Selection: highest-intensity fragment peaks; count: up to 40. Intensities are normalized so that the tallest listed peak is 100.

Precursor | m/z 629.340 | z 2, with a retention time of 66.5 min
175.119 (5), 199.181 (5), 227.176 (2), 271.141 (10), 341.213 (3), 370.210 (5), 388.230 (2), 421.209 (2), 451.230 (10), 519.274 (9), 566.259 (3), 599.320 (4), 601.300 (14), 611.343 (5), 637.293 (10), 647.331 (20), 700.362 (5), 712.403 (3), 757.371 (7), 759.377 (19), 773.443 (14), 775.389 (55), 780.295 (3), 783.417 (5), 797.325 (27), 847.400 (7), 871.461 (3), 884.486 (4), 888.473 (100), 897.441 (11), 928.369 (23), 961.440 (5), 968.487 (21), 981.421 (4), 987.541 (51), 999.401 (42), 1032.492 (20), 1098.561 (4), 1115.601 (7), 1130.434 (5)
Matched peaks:
| m/z | ion |
|---|---|
| 888.47 | y8 |
| 775.39 | y7 |
| 987.54 | y9 |
| 647.33 | y6 |
| 271.14 | b3 |
| 519.27 | y5 |
| 1115.60 | y10 |
| 370.21 | b4 |
| 175.12 | y1 |
| 388.23 | y4 |
Peptide candidates: {"AAQVLQQMAAAR": "almost certain, 99%"}
PTMs: none
Formula: C52H92N18O16S
Calculated monoisotopic mass: 1256.6659 Da
Explained intensity: 48%
Bonds covered: 8 of 11
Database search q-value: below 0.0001
Source protein: Creatinase domain-containing protein (TGRH88_069110, A0A7J6K387)
Position in protein: 374-385
Protein's organism: Toxoplasma gondii
Another precursor seems to contribute: QMAMC[Carbamidomethyl]ADFER (2+), giving y3 451.23, y4 566.26, y5 637.29, y6 797.33, y7 928.37, y8 999.40

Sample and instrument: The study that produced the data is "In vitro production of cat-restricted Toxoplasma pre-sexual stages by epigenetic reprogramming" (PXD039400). Organisms in this study: Homo sapiens and Toxoplasma gondii RH. Conditions of this sample: strain: RH AP2XII-1 mAID / AP2XI-2 mAID; material: infected human foreskin fibroblast cells; genotype: AP2XII-1 and AP2XI-2 conditional double knockdown (auxin-inducible degron); treatment: indole-3-acetic acid (AP2 depletion); time: 48 h; medium: DMEM with 10% fetal bovine serum. Protease used: trypsin. The instrument was Q Exactive HF.